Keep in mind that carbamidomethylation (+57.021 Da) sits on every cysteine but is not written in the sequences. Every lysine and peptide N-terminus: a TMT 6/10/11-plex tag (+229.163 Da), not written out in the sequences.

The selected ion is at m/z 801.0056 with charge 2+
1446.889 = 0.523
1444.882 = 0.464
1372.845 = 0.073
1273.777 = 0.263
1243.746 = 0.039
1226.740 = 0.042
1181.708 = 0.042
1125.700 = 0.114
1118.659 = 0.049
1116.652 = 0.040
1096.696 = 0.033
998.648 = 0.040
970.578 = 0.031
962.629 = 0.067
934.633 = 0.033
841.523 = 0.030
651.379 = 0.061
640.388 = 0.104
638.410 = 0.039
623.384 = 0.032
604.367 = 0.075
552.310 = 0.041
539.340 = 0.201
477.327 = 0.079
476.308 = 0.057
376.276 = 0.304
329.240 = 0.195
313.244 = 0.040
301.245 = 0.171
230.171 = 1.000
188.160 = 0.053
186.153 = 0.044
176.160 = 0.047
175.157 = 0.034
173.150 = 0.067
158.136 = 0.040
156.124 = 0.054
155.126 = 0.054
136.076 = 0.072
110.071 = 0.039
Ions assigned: 376.276 [y1 +K]; 477.327 [y2 +T]; 640.388 [y3 +Y]; 1125.700 [y5 +QK]; 329.240 [b1 +V]; 476.308 [b2 +F]; 604.367 [b3 +Q]; 301.245 [a1]; 136.076 [immonium Y]; 230.171 [tag ion]
Hits:
1. VFQKYTK	0.99
Calculated monoisotopic mass: 1599.9957 Da; Precursor mass error: +0.6 ppm; Backbone bonds with an ion: 6 of 6; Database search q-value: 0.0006; From protein: Annexin A1 (ANXA1, P04083); Position in protein: 236-242; Measured neutral mass: 1599.997 Da; Order not shown by the fragments: none

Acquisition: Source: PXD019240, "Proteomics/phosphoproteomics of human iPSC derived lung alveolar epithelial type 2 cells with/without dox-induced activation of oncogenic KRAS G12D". Sampled organism(s): Homo sapiens. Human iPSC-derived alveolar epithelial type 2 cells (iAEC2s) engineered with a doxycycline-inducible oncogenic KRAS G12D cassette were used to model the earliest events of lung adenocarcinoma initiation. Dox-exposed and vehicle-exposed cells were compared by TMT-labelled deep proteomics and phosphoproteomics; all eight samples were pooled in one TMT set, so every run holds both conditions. Sample details: strain: iPSC line with NKX2-1 GFP and SFTPC tdTomato reporters; material: iPSC-derived alveolar epithelial type 2 cells; genotype: doxycycline-inducible KRAS G12D in AAVS1; extract: whole proteome; tmt mix: doxycycline vs vehicle. Proteolytic enzyme: trypsin. Data acquired on Q Exactive HF-X. Processing: isotope clusters collapsed and converted to charge 1; other peaks left as measured.